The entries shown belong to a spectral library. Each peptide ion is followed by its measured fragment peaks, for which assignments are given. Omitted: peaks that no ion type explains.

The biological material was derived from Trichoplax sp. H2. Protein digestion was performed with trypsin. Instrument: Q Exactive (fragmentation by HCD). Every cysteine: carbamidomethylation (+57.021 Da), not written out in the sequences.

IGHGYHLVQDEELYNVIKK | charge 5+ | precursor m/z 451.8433
{186.122, 20.7} (internal NV-CO) / {195.086, 12.3} (internal GH) / {214.118, 22.6} (internal NV) / {227.064, 12.2} (internal DE-H2O) / {242.185, 37.2} (internal IK) /
{244.091, 24.3} (internal QD) / {245.075, 20.3} (internal DE) / {257.196, 19.9} (y2-H2O) / {275.206, 56.6} (y2) / {278.112, 53.0} (internal YN) /
{301.203, 16.5} (y5 2+) / {308.169, 19.6} (b3) / {327.199, 21.4} (internal NVI) / {333.159, 68.1} (b6 2+) / {377.180, 22.6} (internal YNV) /
{382.735, 66.6} (y6 2+) / {388.289, 40.0} (y3) / {389.701, 100.0} (b7 2+) / {391.198, 12.5} (internal LYN) / {439.277, 36.6} (y7 2+) /
{471.233, 13.2} (internal GYHL) / {487.356, 29.1} (y4) / {490.265, 10.1} (internal LYNV) / {494.796, 46.4} (y8-H2O 2+) / {503.266, 26.8} (b9 2+) /
{552.264, 18.8} (b14 3+) / {559.311, 11.3} (y9-H2O 2+) / {560.778, 75.6} (b10 2+) / {584.372, 14.4} (y5-NH3) / {601.400, 64.5} (y5) /
{625.295, 16.3} (b11 2+) / {665.312, 51.2} (b6) / {764.469, 53.4} (y6) / {778.393, 24.9} (b7) / {877.454, 22.4} (b8)
Estimated probability: 99%

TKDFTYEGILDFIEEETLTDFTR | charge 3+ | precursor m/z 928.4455
{215.138, 14.6} (internal TL) / {229.117, 13.7} (internal LD) / {230.149, 5.0} (b2) / {233.164, 14.8} (internal FI-CO) / {235.107, 17.1} (internal DF-CO) /
{241.082, 24.9} (internal EE-H2O) / {243.134, 16.7} (internal IE) / {259.092, 14.4} (internal EE) / {259.139, 4.4} (y2-NH3) / {261.158, 10.4} (internal FI) /
{263.102, 15.8} (internal DF) / {265.118, 5.1} (internal TY) / {276.165, 17.5} (y2) / {293.112, 4.9} (internal YE) / {350.132, 5.0} (internal YEG) /
{364.149, 5.6} (internal DFT) / {376.186, 12.7} (internal LDF) / {388.134, 9.4} (internal EEE) / {399.222, 9.6} (internal GILD) / {423.234, 51.4} (y3) /
{492.242, 12.5} (b4) / {538.261, 41.9} (y4) / {575.279, 4.5} (b5-H2O) / {639.308, 100.0} (y5) / {642.308, 9.4} (b11 2+) /
{715.842, 5.5} (b12 2+) / {752.392, 58.0} (y6) / {853.438, 81.1} (y7) / {885.397, 14.3} (b7) / {942.417, 11.4} (b8) /
{964.472, 13.1} (y8-H2O) / {982.482, 54.9} (y8) / {1037.500, 4.7} (b9-H2O) / {1055.500, 25.4} (b9) / {1093.508, 18.1} (y9-H2O) /
{1111.522, 52.3} (y9) / {1168.578, 12.2} (b10) / {1222.551, 28.3} (y10-H2O) / {1240.565, 74.5} (y10) / {1283.609, 25.1} (b11) /
{1353.648, 11.0} (y11) / {1430.673, 20.4} (b12) / {1543.752, 10.0} (b13) / {1615.751, 5.9} (y13)
Estimated probability: 99%

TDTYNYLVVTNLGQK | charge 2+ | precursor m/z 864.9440
{129.102, 9.7} (y1-H2O) / {130.086, 8.4} (y1-NH3) / {136.075, 17.8} (immonium Y) / {147.113, 11.5} (y1) / {217.081, 28.4} (b2) /
{237.121, 13.8} (internal TY-CO) / {265.117, 9.4} (internal TY) / {275.169, 7.8} (y2) / {278.113, 13.7} (internal YN) / {300.118, 34.1} (b3-H2O) /
{318.130, 16.3} (b3) / {332.191, 32.2} (y3) / {379.160, 10.7} (internal TYN) / {391.199, 11.7} (internal NYL) / {445.277, 15.8} (y4) /
{559.314, 9.3} (y5) / {578.209, 17.0} (b5-NH3) / {660.366, 61.1} (y6) / {741.280, 9.4} (b6-NH3) / {759.434, 88.1} (y7) /
{858.504, 100.0} (y8) / {971.588, 52.0} (y9)
Estimated probability: 99%

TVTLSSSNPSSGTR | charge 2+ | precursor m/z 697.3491
{173.128, 100.0} (a2) / {175.119, 5.7} (y1) / {183.112, 1.6} (b2-H2O) / {187.144, 47.6} (internal TL-CO) / {197.129, 6.0} (internal TL-H2O) /
{201.123, 57.5} (b2) / {215.138, 23.9} (internal TL) / {284.160, 41.1} (b3-H2O) / {302.170, 48.0} (b3) / {397.243, 11.1} (b4-H2O) /
{415.255, 1.9} (b4) / {420.219, 1.8} (y4) / {484.277, 2.1} (b5-H2O) / {502.288, 2.6} (b5) / {507.249, 2.6} (y5) /
{588.288, 2.0} (y12-H2O 2+) / {604.304, 42.3} (y6) / {718.347, 10.2} (y7) / {805.374, 15.2} (y8) / {892.411, 32.0} (y9) /
{979.442, 76.2} (y10) / {1092.532, 19.2} (y11) / {1193.568, 25.6} (y12)
Estimated probability: 99%